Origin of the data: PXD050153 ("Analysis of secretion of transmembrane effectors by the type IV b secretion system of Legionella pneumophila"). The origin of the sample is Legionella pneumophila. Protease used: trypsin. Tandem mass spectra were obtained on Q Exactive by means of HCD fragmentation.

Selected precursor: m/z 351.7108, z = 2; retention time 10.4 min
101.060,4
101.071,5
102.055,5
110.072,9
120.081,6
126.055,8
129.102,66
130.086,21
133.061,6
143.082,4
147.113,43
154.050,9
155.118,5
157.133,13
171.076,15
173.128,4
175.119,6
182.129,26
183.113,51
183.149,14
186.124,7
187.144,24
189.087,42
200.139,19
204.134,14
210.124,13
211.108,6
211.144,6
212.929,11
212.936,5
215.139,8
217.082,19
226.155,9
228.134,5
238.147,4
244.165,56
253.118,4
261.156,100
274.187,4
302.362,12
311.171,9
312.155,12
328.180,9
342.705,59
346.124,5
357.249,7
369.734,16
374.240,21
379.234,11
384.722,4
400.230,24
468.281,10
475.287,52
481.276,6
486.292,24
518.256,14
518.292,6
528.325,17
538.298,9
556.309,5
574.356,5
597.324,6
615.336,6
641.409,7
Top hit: QVTIGGK
ID confidence: firm, 99%
Not ruled out: none found
Theoretical neutral mass: 701.4072 Da
Mass error: -0.2 ppm
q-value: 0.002
Measured neutral mass: 701.407 Da
Residues the ladder does not order: none
Fragment ions: 101.071 [a1]; 129.102 [y1-H2O]; 130.086 [y1-NH3]; 147.113 [y1]; 186.124 [y2-H2O]; 200.139 [a2]; 204.134 [y2]; 210.124 [b2-H2O]; 211.108 [b2-NH3]; 228.134 [b2]; 238.147 [y5 2+]; 261.156 [y3]; 311.171 [b3-H2O]; 312.155 [b3-NH3]; 342.705 [p-H2O 2+]; 374.240 [y4]; 475.287 [y5]; 481.276 [b5-H2O]; 538.298 [b6-H2O]; 556.309 [b6]; 574.356 [y6]